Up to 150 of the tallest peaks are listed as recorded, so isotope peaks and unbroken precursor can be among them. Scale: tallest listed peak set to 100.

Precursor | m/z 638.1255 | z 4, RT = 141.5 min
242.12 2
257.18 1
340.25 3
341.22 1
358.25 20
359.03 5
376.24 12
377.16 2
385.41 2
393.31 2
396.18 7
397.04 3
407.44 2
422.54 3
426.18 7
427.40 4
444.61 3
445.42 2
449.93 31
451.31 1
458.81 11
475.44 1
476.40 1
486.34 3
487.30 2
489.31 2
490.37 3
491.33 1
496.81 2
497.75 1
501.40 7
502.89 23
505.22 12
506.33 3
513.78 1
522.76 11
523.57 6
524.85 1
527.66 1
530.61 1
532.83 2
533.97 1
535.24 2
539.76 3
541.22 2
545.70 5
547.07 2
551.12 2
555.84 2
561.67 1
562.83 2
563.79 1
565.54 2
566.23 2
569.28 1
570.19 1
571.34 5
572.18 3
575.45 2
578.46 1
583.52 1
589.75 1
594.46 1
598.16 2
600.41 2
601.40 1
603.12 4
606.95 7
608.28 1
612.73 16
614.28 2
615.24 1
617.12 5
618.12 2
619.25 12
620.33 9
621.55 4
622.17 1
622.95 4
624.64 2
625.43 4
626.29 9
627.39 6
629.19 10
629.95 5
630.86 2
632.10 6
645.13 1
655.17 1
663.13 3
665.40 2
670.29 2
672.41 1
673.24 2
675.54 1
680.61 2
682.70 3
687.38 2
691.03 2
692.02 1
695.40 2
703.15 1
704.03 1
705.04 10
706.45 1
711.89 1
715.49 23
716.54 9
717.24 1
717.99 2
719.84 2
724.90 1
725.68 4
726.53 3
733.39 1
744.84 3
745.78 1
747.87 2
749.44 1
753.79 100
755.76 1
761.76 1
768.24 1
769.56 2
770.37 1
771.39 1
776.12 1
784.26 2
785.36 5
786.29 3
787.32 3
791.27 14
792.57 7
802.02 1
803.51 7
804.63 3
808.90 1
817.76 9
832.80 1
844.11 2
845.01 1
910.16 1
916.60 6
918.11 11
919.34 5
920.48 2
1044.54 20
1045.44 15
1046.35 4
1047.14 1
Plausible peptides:
  (+229.16)-LFEPSLQPPVIQQQPLEK(+229.16), confident
Mass error: +2.3 ppm
Share of listed intensity explained: 47%
Bond coverage: 9 of 17
Source protein: Nonsense-mediated mRNA decay factor SMG7 (Smg7, Q5RJH6)
Protein positions: 781-798
Precursor neutral mass: 2548.473 Da
Order not fixed by the main ion series: L1-F2, P4-S5, P9-Q14, P15-L16
Peak assignments:
mz,ion
358.25,y1-H2O or y4^2
376.24,y1
377.16,y1+i
449.93,b6-H2O^2
458.81,b6^2
490.37,b2
505.22,y2
506.33,y2+i
522.76,b7^2
619.25,b3
705.04,y10^2
715.49,y4
716.54,y4+i
753.79,y11^2
785.36,b5-H2O
786.29,b5-H2O+i
803.51,b5
804.63,b5+i
817.76,y12^2
916.60,b6
1044.54,b7
1045.44,b7+i

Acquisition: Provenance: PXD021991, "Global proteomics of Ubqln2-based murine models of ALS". The study covers Homo sapiens and Mus musculus. The study asks how loss or mutation of the proteasome shuttle UBQLN2, linked to familial ALS/FTD, changes the proteome of mouse neural tissue. This dataset is one TMT10-plex of hippocampus from Ubqln2 knockout and wild-type littermate male mice. It was split into 12 high-pH reversed-phase fractions, each analysed by SPS-MS3. Recorded for this sample: material: hippocampus; tmt channels: Ubqln2 knockout and wild type littermates mixed; method: TMT10-plex SPS-MS3, Orbitrap Fusion; fraction: 1. Proteins were subjected to digestion with trypsin. The fragments were produced by CID. Fragment m/z values are accurate only to about 0.5.